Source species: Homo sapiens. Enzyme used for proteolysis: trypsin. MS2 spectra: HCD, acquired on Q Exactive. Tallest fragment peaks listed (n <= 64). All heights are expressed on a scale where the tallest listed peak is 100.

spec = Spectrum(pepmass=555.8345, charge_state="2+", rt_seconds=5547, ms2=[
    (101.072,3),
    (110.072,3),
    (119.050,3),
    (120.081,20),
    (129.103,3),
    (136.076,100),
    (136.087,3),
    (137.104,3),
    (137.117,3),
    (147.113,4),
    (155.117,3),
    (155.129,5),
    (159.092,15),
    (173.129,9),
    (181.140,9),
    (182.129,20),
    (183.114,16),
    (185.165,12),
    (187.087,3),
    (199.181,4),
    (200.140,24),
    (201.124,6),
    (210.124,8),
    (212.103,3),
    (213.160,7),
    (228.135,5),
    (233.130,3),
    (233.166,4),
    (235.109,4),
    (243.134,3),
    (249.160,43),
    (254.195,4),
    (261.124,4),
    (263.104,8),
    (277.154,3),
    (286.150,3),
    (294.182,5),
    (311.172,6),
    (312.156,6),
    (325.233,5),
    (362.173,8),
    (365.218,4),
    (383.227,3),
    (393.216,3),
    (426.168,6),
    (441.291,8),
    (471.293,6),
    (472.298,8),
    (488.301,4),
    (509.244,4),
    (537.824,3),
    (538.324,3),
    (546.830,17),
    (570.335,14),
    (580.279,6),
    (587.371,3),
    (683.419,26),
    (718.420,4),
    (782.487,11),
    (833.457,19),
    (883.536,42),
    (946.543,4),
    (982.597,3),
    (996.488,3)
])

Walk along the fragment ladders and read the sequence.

From precursor m/z 555.8345 and charge 2+, the neutral mass comes to 1109.654 Da.

y ions, from the C-terminus, starting at water plus a proton (19.018):
y1 181.140: +162.122 = R(+6.02)
y3 441.291: +260.151 = a gap (could be F + L/I, in either order)
y4 570.335: +129.044 = E
y5 683.419: +113.084 = L/I
y6 782.487: +99.068 = V
y7 883.536: +101.049 = T
y8 982.597: +99.061 = V
From the final y ion to the full peptide (MH+): 128.06 = Q

From these steps alone: QVTVLE<260.151>R(+6). Leu and Ile weigh the same, so both are written L.

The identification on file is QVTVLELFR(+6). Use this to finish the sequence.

LF accounts for the 260.151 gap (calc. 260.152).
Its calculated mass is 1109.654 Da, and the precursor gives 1109.654.

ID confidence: 99%
Assignments:
- a(1), 101.07
- immonium F, 120.08
- y(1), 181.14
- a(2), 200.14
- b(2)-H2O, 210.12
- b(2), 228.14
- y(4)-NH3++, 277.15
- b(3)-H2O, 311.17
- b(3)-NH3, 312.16
- y(3), 441.29
- prec-H2O++, 546.83
- y(4), 570.34
- y(5), 683.42
- y(6), 782.49
- y(7), 883.54
- y(8), 982.60